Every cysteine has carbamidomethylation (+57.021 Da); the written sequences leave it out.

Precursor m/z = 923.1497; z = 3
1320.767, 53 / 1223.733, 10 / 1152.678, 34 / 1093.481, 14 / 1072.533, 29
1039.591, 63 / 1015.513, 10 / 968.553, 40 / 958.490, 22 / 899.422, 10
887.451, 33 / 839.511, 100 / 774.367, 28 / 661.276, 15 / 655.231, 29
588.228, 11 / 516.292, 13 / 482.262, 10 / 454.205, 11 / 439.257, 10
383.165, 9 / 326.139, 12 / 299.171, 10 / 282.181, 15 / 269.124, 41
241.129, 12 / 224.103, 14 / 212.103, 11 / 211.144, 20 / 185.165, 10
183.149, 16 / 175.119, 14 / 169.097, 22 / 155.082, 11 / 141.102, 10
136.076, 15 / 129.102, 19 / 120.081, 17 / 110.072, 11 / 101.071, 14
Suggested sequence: [+43.0058]-M[+15.9949]EYDGILIAGGPGNPALAEPLIQNVR (0.90)
Modified residues: carbamylation on the N-terminus and oxidation on M1
Molecular formula: C121H195N33O39S
Monoisotopic mass: 2766.4011 Da
Explained intensity: 60%
Protein match: Carbamoyl-phosphate synthase [ammonia], mitochondrial (CPS1, P31327)
Residues: 254-279
Taxon: Homo sapiens
Precursor neutral mass: 2766.427 Da
Ions assigned: 101.071 immonium Q, 136.076 immonium Y, 141.102 internal PA-CO, 155.082 internal GP, 169.097 internal PA, 175.119 y1, 183.149 internal PL-CO, 211.144 internal PL, 212.103 internal NP, 269.124 internal PGN, 282.181 internal PAL, 299.171 internal IAGG, 482.262 internal PALAE, 516.292 y4, 839.511 y7, 968.553 y8, 1039.591 y9, 1152.678 y10, 1320.767 y12

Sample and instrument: The sample was taken from Homo sapiens. Sample details: material: liver tissue; method: LC-MS/MS, Q Exactive HF. For digestion, trypsin was used. Tandem mass spectra were obtained by HCD.